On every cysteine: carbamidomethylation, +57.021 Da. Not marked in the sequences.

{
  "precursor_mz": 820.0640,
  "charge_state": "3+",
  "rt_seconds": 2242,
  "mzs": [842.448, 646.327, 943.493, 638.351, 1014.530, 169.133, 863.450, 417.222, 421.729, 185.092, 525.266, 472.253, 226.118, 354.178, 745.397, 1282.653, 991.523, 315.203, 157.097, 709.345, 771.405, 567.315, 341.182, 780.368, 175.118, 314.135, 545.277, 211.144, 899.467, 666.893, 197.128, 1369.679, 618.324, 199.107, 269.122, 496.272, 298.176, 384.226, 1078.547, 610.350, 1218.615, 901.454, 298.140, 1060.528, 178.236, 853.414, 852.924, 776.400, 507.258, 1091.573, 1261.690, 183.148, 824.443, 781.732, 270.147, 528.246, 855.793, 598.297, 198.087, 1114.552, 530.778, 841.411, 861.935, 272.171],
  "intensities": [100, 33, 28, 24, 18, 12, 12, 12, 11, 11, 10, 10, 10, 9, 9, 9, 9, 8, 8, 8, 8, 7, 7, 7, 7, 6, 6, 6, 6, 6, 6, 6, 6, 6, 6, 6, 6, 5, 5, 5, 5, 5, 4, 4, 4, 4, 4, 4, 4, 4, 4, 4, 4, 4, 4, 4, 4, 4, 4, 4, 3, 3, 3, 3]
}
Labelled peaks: 175.118 (y1), 417.222 (y4), 545.277 (y5), 646.327 (y6), 745.397 (y7), 842.448 (y8), 421.729 (y8^2), 943.493 (y9), 472.253 (y9^2), 1014.530 (y10), 211.144 (b2), 298.176 (b3), 496.272 (b5), 567.315 (b6), 638.351 (b7), 863.450 (b9), 991.523 (b10), 1078.547 (b11), 528.246 (y5-NH3), 824.443 (y8-H2O), 1282.653 (y13-H3PO4), 1369.679 (y14-H3PO4), 861.935 (y17-H3PO4^2), 1060.528 (b11-H2O), 1218.615 (b13-H3PO4), 183.148 (a2), 157.097 (internal PS-CO), 169.133 (internal PV-CO), 185.092 (internal PS), 197.128 (internal PV), 199.107 (internal PT), 226.118 (internal PQ), 270.147 (internal PTA), 341.182 (internal PTAA), 354.178 (internal PQQ), 525.266 (internal PSPTAA)
Peptide call: LPSPTAAPQQSAS[Phospho]QATPVTQGQGR (0.80); or LPSPTAAPQQS[Phospho]ASQATPVTQGQGR (0.15)
Too few site-determining ions to place the modification firmly.
Source protein: Synapsin-1 (Syn1, O88935)
Position in protein: 508-531
Species: Mus musculus

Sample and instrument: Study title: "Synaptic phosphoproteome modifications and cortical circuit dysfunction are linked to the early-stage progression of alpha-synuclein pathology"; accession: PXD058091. Origin (species): Mus musculus. Experimental condition: strain: C57; material: sensorimotor cortex homogenate; treatment: monomeric alpha-synuclein (control); time: 3 months post-injection; extract: phosphopeptide enrichment (PolyMAC). The peptides result from digestion with trypsin. Instrument used: Orbitrap Fusion Lumos. Fragmentation used: HCD.